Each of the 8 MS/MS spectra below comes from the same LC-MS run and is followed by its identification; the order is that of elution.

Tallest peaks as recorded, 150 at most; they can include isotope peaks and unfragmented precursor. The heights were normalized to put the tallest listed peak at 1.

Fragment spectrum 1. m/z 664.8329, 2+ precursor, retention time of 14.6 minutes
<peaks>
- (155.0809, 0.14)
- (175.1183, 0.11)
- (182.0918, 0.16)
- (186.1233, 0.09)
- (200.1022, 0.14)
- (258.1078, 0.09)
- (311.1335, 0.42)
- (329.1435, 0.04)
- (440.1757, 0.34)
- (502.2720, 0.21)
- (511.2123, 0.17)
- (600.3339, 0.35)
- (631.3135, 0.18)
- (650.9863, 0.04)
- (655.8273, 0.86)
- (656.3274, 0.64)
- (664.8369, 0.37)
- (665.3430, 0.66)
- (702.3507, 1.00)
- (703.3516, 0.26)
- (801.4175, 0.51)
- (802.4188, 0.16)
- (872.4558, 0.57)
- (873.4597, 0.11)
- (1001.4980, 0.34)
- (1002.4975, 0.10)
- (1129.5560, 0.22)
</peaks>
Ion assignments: 175.1183 y1+ +R, 502.2720 y4+ +QAQ, 631.3135 y5+ +E, 702.3507 y6+ +A, 801.4175 y7+ +V, 872.4558 y8+ +A, 1001.4980 y9+ +E, 1129.5560 y10+ +Q, 200.1022 b2+ +QA, 182.0918 b2-H2O+, 311.1335 b3-NH3+, 440.1757 b4-NH3+, 511.2123 b5-NH3+, 655.8273 p-H2O++, 258.1078 internal-QE, 329.1435 internal-AQE, 656.3274 p-H2O++ iso1, 703.3516 y6+ iso1, 802.4188 y7+ iso1, 873.4597 y8+ iso1, 1002.4975 y9+ iso1
Sequences that fit:
1) QAQEAVAEQAQR | 99%
Molecular formula: C53H89N19O21

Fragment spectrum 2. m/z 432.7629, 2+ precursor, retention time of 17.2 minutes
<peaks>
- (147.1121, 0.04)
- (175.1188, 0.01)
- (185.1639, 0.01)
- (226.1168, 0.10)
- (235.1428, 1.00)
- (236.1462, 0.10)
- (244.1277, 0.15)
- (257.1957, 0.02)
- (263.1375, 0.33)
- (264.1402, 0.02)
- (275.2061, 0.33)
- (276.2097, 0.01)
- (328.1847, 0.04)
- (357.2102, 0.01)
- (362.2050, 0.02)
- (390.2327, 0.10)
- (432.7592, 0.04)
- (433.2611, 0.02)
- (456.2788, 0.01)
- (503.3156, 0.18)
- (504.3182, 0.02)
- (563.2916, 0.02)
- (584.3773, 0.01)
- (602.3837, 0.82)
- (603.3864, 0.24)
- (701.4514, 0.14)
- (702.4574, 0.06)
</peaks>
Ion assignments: 147.1121 y1+ +K, 275.2061 y2+ +K, 390.2327 y3+ +D, 503.3156 y4+ +L, 602.3837 y5+ +V, 701.4514 y6+ +V, 263.1375 b2+ +YV, 362.2050 b3+ +V, 257.1957 y2-H2O+, 584.3773 y5-H2O+, 235.1428 a2+, 432.7592 p++, 244.1277 internal-DK, 328.1847 internal-VLD, 357.2102 internal-LDK, 456.2788 internal-VLDK, 236.1462 a2+ iso1, 264.1402 b2+ iso1, 276.2097 y2+ iso1, 433.2611 p++ iso1, 504.3182 y4+ iso1, 603.3864 y5+ iso1, 702.4574 y6+ iso1
Sequences that fit:
1) YVVLDKK | 99%
Molecular formula: C41H69N9O11

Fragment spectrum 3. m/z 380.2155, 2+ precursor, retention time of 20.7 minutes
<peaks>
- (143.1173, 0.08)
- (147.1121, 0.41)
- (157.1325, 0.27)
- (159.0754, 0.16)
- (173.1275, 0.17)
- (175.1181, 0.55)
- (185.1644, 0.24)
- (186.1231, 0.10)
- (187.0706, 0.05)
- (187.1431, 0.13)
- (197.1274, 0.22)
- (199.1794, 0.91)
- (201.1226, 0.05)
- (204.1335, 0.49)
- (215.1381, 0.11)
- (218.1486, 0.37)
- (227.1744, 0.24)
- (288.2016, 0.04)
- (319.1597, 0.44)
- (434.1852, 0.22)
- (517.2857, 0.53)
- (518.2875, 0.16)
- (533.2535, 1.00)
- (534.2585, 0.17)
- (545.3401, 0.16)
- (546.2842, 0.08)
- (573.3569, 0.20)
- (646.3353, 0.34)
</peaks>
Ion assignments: 147.1121 y1+ +K, 204.1335 y2+ +G, 319.1597 y3+ +D, 434.1852 y4+ +D, 533.2535 y5+ +V, 646.3353 y6+ +L, 227.1744 b2+ +LL, 186.1231 y2-H2O+, 199.1794 a2+, 534.2585 y5+ iso1
Sequences that fit:
1) LLVDDGK | 99%
Molecular formula: C33H58N8O12

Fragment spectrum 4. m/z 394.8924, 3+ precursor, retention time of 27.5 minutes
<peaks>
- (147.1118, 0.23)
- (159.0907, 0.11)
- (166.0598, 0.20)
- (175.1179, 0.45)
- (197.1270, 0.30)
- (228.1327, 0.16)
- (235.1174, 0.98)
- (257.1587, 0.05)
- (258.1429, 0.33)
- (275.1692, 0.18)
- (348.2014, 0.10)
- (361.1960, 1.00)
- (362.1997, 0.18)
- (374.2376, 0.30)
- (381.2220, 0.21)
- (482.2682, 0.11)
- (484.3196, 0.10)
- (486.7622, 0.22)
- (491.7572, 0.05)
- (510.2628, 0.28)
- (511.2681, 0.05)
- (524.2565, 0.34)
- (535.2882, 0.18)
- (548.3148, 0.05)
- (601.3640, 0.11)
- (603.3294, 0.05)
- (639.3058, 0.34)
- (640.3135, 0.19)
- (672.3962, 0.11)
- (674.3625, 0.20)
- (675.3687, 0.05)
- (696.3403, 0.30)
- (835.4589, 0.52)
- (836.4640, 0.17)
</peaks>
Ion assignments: 147.1118 y1+ +K, 275.1692 y2+ +Q, 374.2376 y3+ +V, 601.3640 y6+ +GGL, 672.3962 y7+ +A, 835.4589 y8+ +Y, 486.7622 y9++ +H, 535.2882 y10++ +P, 348.2014 b3+ +LPH, 696.3403 b7+, 257.1587 y2-H2O+, 258.1429 y2-NH3+, 510.2628 b10-NH3++, 228.1327 internal-GGL, 836.4640 y8+ iso1
Sequences that fit:
1) LPHYAGGLVQK | 99%
Molecular formula: C55H87N15O14

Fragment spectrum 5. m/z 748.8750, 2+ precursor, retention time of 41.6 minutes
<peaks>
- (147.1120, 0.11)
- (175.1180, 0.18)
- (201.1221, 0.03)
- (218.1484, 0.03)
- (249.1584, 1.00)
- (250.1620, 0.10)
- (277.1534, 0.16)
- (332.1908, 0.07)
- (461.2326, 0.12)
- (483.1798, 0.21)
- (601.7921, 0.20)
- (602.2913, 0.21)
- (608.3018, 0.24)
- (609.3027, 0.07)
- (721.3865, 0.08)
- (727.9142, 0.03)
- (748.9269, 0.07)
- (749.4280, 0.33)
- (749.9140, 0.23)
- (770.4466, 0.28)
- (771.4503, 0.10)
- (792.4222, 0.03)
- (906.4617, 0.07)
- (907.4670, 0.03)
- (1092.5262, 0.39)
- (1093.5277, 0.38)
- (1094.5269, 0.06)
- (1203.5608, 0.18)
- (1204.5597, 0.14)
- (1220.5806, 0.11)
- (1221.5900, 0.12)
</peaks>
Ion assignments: 147.1120 y1+ +K, 218.1484 y2+ +A, 332.1908 y3+ +N, 461.2326 y4+ +E, 608.3018 y5+ +F, 721.3865 y6+ +L, 792.4222 y7+ +A, 906.4617 y8+ +N, 1092.5262 y10+ +GE, 1220.5806 y11+ +Q, 277.1534 b2+ +YI, 201.1221 y2-NH3+, 1203.5608 y11-NH3+, 601.7921 y11-H2O++, 249.1584 a2+, 250.1620 a2+ iso1, 602.2913 y11-H2O++ iso1, 609.3027 y5+ iso1, 907.4670 y8+ iso1, 1093.5277 y10+ iso1, 1094.5269 y10+ iso2, 1204.5597 y11-NH3+ iso1, 1221.5900 y11+ iso1
Sequences that fit:
1) YIQGENALFENAK | 99%
Molecular formula: C67H101N17O22

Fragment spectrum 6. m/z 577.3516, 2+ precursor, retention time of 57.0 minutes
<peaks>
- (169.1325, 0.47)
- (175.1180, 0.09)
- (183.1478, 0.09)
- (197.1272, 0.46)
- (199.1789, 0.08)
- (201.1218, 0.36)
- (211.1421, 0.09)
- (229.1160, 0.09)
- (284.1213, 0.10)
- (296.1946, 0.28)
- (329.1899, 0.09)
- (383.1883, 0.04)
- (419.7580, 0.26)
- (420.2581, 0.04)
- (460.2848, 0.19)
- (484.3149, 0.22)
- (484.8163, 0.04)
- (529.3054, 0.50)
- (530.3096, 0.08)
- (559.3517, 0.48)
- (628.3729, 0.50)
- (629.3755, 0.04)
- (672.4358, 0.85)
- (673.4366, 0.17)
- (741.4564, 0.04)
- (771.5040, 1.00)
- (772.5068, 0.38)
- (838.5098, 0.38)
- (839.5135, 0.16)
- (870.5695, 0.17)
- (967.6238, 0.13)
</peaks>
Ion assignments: 175.1180 y1+ +R, 460.2848 y4+ +TIA, 559.3517 y5+ +V, 672.4358 y6+ +L, 771.5040 y7+ +V, 870.5695 y8+ +V, 967.6238 y9+ +P, 484.3149 y9++, 284.1213 b3+ +DAP, 383.1883 b4+ +V, 169.1325 internal-PV-CO, 197.1272 internal-PV, 201.1218 internal-VT, 296.1946 internal-PVV, 484.8163 y9++ iso1, 673.4366 y6+ iso1, 772.5068 y7+ iso1
Sequences that fit:
1) DAPVVLVTIAR | 99%
Molecular formula: C52H92N14O15

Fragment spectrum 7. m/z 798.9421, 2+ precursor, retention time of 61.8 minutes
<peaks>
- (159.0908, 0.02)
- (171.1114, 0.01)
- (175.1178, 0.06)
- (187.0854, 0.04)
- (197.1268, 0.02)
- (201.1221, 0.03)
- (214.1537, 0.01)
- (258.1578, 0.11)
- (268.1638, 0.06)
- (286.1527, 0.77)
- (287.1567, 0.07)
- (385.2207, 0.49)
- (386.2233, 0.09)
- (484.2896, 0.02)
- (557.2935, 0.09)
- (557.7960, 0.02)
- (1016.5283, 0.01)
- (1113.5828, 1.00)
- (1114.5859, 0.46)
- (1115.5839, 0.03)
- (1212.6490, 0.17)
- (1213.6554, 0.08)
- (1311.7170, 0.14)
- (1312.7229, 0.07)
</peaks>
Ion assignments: 175.1178 y1+ +R, 1016.5283 y9+, 1113.5828 y10+ +P, 557.2935 y10++, 1212.6490 y11+ +V, 1311.7170 y12+ +V, 286.1527 b2+ +VW, 385.2207 b3+ +V, 484.2896 b4+ +V, 258.1578 a2+, 197.1268 internal-VP, 159.0908 immonium W, 287.1567 b2+ iso1, 386.2233 b3+ iso1, 557.7960 y10++ iso1, 1114.5859 y10+ iso1, 1115.5839 y10+ iso2, 1213.6554 y11+ iso1, 1312.7229 y12+ iso1
Sequences that fit:
1) VWVVPTNEELAIAR | 90%
Molecular formula: C73H117N19O21

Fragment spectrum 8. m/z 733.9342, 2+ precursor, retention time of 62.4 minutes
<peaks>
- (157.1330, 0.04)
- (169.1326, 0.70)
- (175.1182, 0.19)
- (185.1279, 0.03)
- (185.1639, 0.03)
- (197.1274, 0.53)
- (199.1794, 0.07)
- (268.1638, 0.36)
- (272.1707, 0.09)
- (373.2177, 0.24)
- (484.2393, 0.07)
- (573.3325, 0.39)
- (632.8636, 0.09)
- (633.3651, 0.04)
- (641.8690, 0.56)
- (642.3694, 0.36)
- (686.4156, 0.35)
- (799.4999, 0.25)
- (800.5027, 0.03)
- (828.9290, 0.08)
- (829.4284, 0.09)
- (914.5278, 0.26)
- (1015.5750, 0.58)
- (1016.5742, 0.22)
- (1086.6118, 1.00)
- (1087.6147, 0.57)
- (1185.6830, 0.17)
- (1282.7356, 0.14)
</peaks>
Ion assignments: 175.1182 y1+ +R, 272.1707 y2+ +P, 373.2177 y3+ +T, 573.3325 y5+ +TV, 686.4156 y6+ +L, 799.4999 y7+ +L, 914.5278 y8+ +D, 1015.5750 y9+ +T, 1086.6118 y10+ +A, 1185.6830 y11+ +V, 1282.7356 y12+ +P, 641.8690 y12++, 185.1279 b2+ +LA, 632.8636 y12-H2O++, 157.1330 a2+, 169.1326 internal-PV-CO, 197.1274 internal-PV, 268.1638 internal-APV, 484.2393 internal-PVATD, 633.3651 y12-H2O++ iso1, 642.3694 y12++ iso1, 800.5027 y7+ iso1, 1016.5742 y9+ iso1, 1087.6147 y10+ iso1
Sequences that fit:
1) LAPVATDLLTVTPR | 99%
Molecular formula: C66H115N17O20

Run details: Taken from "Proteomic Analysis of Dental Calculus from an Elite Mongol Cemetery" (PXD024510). Shotgun palaeoproteomics of ancient human dental calculus from Mongol-era elite individuals in permafrost burials was used to detect dietary proteins, especially milk proteins from yak, horse, cattle and sheep/goat. Calculus from 11 adult individuals was analysed, one run per individual, with no experimental groups. The protein sample was treated with trypsin for digestion.